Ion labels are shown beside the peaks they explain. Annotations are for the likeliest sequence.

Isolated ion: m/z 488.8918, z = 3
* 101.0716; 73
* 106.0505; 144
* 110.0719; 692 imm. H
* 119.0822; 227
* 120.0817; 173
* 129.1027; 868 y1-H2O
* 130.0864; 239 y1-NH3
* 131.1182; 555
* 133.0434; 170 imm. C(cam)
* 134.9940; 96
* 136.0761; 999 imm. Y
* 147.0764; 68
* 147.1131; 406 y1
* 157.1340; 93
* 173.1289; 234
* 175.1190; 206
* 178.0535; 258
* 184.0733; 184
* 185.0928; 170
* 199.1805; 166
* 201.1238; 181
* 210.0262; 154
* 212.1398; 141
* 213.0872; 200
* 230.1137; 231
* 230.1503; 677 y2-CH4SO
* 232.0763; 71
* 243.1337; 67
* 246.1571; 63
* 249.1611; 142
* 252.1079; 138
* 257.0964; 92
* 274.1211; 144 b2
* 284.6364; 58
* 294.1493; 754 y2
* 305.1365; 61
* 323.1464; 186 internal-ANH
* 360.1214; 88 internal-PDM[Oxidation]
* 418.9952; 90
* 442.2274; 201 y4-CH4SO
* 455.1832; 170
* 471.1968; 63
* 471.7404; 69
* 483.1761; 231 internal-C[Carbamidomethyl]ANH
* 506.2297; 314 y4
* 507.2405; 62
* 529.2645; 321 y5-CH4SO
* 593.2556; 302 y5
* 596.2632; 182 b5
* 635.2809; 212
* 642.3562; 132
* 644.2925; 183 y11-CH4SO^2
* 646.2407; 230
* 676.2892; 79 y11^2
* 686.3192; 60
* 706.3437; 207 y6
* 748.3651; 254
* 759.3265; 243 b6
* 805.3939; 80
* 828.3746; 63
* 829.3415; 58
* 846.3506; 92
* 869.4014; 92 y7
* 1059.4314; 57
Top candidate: IC[Carbamidomethyl]ANHYISPDM[Oxidation]K, secure, 99%
Modified residues: carbamidomethylation on C2 and oxidation on M11
Chemical formula: C62H97N17O20S2
Calculated mass: 1463.6537 Da
Source protein: E3 SUMO-protein ligase RanBP2 (RANBP2, P49792)
Position in protein: 1242-1253
Order taken from the database: A3-H5, P9-D10

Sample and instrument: The biological material was derived from Homo sapiens. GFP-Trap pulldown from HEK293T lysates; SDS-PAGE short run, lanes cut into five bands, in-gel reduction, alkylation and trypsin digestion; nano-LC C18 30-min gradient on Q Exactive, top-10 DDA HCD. Conditions of this sample: strain: HEK293T; material: cell lysate; genotype: transient expression of GFP-TLNRD1; treatment: GFP-TLNRD1 bait; medium: DMEM with 10% fetal bovine serum; extract: GFP-Trap pulldown. Digestion was done with trypsin. Run on Orbitrap Fusion Lumos, fragmented with HCD.